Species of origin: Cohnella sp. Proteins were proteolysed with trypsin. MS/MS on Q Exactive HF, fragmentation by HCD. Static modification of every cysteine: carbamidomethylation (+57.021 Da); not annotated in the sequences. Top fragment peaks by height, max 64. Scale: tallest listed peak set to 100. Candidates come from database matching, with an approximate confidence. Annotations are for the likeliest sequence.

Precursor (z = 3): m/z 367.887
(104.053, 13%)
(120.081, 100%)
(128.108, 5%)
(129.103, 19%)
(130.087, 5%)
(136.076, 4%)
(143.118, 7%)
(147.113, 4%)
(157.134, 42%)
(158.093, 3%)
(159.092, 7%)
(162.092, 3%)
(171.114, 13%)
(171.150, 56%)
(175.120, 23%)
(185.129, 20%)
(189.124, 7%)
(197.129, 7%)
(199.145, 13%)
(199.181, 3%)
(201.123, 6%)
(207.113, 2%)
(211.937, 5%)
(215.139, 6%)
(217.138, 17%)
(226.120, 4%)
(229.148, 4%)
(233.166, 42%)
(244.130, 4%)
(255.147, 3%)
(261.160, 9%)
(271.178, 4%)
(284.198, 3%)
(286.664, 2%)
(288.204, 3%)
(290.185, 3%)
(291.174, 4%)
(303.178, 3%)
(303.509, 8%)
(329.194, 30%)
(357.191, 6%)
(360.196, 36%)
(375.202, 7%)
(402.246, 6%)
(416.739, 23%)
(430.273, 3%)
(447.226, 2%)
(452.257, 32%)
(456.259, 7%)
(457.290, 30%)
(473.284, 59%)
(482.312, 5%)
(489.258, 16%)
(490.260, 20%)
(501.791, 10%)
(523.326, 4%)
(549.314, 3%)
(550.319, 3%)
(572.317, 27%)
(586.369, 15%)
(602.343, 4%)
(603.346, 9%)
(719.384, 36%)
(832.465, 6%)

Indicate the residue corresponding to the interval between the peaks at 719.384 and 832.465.
The match is leucine or isoleucine (L/I): gap 113.081, residue mass 113.084.

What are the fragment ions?
175.120 is y(1) | 329.194 is y(3) | 457.290 is y(4) | 229.148 is y(4) 2+ | 572.317 is y(5) | 286.664 is y(5) 2+ | 719.384 is y(6) | 360.196 is y(6) 2+ | 832.465 is y(7) | 416.739 is y(7) 2+ | 452.257 is y(8) 2+ | 501.791 is y(9) 2+ | 199.145 is b(2) | 158.093 is y(1)-NH3 | 171.150 is a(2) | 143.118 is int VA-CO | 157.134 is int AL-CO | 171.114 is int VA | 185.129 is int AL | 233.166 is int LF-CO | 244.130 is int DK | 261.160 is int LF | 284.198 is int VAL | 447.226 is int ALFD | 120.081 is imm. F

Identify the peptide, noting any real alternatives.
VVALFDKPGR, confident, 99%

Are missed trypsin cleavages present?
It has none.

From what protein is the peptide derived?
Hypoxanthine phosphoribosyltransferase (DFP98_12232, A0A3D9IRT1, Cohnella phaseoli), residues 124 to 133; number of other genes with the same peptide: 1.

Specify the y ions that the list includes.
y1, y3, y4, y5, y6, y7, y8 and y9.